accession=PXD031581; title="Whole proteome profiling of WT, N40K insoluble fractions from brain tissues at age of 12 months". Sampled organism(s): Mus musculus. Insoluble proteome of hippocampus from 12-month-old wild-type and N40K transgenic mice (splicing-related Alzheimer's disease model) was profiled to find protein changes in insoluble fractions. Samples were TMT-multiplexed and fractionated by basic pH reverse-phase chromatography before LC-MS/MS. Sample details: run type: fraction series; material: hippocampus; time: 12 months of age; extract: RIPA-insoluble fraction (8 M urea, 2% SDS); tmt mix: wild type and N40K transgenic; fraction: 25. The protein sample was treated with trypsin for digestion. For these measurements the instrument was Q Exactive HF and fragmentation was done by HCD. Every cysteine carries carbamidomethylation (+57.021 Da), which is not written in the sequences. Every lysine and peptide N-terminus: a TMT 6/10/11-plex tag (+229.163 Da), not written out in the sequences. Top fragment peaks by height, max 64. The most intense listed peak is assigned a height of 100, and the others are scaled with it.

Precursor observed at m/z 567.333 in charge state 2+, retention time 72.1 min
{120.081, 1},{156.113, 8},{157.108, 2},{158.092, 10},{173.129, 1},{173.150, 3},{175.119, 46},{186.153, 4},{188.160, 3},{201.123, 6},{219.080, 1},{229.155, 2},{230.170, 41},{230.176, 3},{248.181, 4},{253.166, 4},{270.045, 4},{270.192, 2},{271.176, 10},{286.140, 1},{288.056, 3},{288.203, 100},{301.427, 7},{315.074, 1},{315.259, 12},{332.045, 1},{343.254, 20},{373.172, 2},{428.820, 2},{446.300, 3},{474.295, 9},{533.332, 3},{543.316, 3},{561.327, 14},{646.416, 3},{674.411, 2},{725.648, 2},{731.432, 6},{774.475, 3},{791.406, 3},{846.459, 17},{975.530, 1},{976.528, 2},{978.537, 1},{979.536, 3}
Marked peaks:
y1-18	157.108
y1-17	158.092
internal-SL-28	173.129
y1	175.119
internal-SL	201.123
internal-MS	219.080
whole tag	230.170
y2-18	270.192
y2-17	271.176
internal-LGD	286.140
y2	288.203
a1	315.259
b1	343.254
internal-SLGD	373.172
a2	446.300
b2	474.295
a3	533.332
b3-18	543.316
b3	561.327
a4	646.416
b4	674.411
b5	731.432
y7	791.406
b6	846.459
Candidates:
1. LMSLGDIR [almost certain, 99%]
Mods: only the fixed ones
Formula: C46[13C]4H89N12[15N]O14S
Backbone bonds with an ion: 7 of 7
Protein's organism: Mus musculus